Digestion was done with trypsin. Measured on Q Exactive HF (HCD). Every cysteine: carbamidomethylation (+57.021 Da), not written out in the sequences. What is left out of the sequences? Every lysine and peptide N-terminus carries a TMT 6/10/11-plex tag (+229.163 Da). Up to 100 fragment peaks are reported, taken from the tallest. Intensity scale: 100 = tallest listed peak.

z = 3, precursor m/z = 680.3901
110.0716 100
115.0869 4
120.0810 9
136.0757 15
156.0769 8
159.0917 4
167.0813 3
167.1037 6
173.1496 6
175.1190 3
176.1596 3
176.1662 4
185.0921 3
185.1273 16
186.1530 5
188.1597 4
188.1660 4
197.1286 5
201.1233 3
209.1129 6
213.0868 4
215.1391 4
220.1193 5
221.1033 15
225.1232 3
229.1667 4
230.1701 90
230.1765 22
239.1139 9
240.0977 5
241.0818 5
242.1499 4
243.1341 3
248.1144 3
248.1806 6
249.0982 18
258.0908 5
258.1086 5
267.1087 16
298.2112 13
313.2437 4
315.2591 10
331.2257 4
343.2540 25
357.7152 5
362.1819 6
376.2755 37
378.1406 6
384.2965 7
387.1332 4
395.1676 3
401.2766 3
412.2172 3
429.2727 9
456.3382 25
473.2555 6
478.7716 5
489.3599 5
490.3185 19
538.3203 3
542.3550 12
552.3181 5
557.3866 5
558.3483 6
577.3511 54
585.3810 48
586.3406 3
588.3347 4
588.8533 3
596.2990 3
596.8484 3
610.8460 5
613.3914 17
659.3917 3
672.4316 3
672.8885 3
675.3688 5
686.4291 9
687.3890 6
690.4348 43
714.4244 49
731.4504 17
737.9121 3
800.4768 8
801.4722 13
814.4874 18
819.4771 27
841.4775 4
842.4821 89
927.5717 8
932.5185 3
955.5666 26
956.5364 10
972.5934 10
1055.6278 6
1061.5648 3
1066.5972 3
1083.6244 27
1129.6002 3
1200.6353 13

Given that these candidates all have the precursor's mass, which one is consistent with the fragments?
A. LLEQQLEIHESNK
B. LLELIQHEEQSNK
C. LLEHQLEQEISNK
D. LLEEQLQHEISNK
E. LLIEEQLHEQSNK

It's D: LLEEQLQHEISNK.

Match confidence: confident
Annotation: imm(H) 110.0716; int(IS) 201.1233; int(LE-28) 215.1391; int(LE-18) 225.1232; cleaved tag 230.1701; int(HE-28) 239.1139; int(EQ-18) 240.0977; int(QL) 242.1499; int(LE) 243.1341; int(HE-18) 249.0982; int(EQ) 258.1086; int(HE) 267.1087; a1 315.2591; b1 343.2540; y1 376.2755; int(QHE) 395.1676; b2 456.3382; y6^2 478.7716; y2 490.3185; a3 557.3866; y3 577.3511; b3 585.3810; b8^2 610.8460; b9^2 675.3688; a4 686.4291; y4 690.4348; b4 714.4244; y5-18 801.4722; a5 814.4874; y5 819.4771; b5 842.4821; a6 927.5717; b6 955.5666; y6 956.5364; a7 1055.6278; b7-17 1066.5972; b7 1083.6244